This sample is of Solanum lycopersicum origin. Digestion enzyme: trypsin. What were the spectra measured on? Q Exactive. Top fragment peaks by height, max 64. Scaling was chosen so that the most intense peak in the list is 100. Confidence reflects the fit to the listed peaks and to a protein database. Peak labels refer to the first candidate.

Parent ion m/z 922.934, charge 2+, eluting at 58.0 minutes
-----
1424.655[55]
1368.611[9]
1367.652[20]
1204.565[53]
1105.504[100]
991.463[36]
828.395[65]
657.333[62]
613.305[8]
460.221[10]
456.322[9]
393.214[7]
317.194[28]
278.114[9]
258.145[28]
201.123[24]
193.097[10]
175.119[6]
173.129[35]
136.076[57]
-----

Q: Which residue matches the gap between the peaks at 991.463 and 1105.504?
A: A residue mass of 114.043, that of asparagine (N), matches the observed gap of 114.041.

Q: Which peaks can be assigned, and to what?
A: y1+ +R 175.119, y3+ +AA 317.194, y6+ +PQD 657.333, y8+ +GN 828.395, y9+ +Y 991.463, y10+ +N 1105.504, y11+ +V 1204.565, y13+ +GY 1424.655, b2+ +SL 201.123, b3+ +G 258.145, b5-H2O+ 460.221, a2+ 173.129, NY internal 278.114, immonium Y 136.076

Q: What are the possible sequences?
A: SLGYGYVNYGNPQDAAR (very strong)